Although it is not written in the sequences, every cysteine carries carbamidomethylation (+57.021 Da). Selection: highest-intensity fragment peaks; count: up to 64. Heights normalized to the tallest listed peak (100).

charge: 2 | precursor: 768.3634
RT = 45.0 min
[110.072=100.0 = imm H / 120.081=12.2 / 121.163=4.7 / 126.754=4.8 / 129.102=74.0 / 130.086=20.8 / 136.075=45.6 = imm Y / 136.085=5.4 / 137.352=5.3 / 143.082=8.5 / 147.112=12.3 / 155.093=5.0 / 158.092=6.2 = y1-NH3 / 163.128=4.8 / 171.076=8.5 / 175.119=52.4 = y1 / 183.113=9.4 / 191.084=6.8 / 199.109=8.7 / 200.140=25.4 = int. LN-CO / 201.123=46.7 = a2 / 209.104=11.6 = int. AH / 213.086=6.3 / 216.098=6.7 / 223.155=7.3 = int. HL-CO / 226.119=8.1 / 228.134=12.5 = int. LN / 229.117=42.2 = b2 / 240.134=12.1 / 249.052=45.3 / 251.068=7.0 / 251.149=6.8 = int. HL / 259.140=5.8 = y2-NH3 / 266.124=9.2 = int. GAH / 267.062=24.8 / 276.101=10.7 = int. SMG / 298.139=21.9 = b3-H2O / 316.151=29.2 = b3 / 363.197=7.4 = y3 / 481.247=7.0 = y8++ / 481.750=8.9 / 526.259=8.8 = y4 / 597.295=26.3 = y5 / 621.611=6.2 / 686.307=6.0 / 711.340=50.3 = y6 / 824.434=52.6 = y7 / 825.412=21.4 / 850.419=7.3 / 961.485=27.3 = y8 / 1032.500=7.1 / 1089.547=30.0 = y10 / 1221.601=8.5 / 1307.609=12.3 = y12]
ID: VESMGAHLNAYSTR
P(correct): 0.99
Explained intensity: 64%; Backbone bonds with an ion: 10 of 13; Species: Homo sapiens; Precursor neutral mass: 1534.712 Da

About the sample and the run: Source species: Homo sapiens. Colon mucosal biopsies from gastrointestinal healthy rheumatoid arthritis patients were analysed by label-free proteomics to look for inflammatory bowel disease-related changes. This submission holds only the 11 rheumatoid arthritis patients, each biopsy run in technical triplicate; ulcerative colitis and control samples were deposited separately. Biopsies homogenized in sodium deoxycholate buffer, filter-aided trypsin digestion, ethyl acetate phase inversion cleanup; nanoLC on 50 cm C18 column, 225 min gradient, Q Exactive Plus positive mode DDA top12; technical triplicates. Sample conditions: material: colon mucosa biopsy; clinical group: rheumatoid arthritis, gastrointestinal healthy; method: label-free LC-MS/MS, Q Exactive Plus, positive DDA. Fragmentation used: HCD.